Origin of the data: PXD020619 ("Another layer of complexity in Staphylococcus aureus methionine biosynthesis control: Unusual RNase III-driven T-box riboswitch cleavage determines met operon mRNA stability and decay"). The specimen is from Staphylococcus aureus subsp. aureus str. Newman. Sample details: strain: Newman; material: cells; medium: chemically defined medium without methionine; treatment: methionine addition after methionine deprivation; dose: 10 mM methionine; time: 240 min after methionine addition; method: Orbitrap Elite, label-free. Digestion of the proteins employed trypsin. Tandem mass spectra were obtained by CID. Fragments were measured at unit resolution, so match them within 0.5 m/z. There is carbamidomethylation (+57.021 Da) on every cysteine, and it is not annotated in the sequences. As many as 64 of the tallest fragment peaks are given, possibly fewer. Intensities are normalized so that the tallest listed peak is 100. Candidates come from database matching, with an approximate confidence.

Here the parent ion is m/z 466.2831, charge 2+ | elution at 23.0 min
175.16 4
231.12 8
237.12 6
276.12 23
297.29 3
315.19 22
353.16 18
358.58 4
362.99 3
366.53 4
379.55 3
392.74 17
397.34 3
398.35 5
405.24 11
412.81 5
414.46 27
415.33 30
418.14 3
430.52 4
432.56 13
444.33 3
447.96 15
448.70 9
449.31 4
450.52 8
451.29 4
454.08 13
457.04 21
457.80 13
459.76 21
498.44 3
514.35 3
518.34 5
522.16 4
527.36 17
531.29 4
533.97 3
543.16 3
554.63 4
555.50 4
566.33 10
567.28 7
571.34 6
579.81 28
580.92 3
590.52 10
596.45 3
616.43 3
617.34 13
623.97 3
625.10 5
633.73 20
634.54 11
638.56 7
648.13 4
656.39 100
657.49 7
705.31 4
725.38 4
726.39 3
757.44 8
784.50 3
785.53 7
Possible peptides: {"FKEIVPAK": "99%"}
Elemental formula: C45H74N10O11
Calculated mass: 930.5539 Da
Precursor mass error: -2.4 ppm
Matched intensity: 37%
Backbone bonds with an ion: 6 of 7
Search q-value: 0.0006
Protein match: UPF0223 protein NWMN_0963 (NWMN_0963, A6QFV3)
Position in protein: 46-53
Organism: Staphylococcus aureus
Assignments: 315.19 is y3, 527.36 is y5, 656.39 is y6, 784.50 is y7, 392.74 is y7++, 276.12 is b2, 405.24 is b3, 518.34 is b4, 617.34 is b5, 785.53 is b7, 297.29 is y3-H2O, 757.44 is a7, 657.49 is y6 isotope